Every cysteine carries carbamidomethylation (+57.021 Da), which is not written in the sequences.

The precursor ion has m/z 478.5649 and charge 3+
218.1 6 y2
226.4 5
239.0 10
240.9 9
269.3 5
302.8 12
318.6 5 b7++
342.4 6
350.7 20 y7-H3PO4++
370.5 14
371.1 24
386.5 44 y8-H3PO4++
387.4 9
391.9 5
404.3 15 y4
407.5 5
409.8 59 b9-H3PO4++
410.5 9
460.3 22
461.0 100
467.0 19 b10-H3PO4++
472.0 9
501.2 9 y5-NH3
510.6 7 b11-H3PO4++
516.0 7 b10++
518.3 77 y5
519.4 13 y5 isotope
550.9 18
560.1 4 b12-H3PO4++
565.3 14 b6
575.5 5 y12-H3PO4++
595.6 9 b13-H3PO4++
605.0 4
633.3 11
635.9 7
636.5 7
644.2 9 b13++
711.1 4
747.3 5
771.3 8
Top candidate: DAHGALAS[+79.9663]LNSVAK 99%
Molecular formula: C57H97N18O23P
Monoisotopic mass: 1432.6712 Da
Intensity explained: 51%
Bond coverage: 6 of 13
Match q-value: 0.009
Precursor neutral mass: 1432.673 Da

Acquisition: Experimental condition: organism: Chlamydomonas reinhardtii; material: cells; genotype: wild type; medium: photoautotrophic, nitrogen-deficient, air with 5% CO2. Protein cleavage by trypsin. MS used: LTQ Orbitrap. Fragment m/z values are accurate only to about 0.5.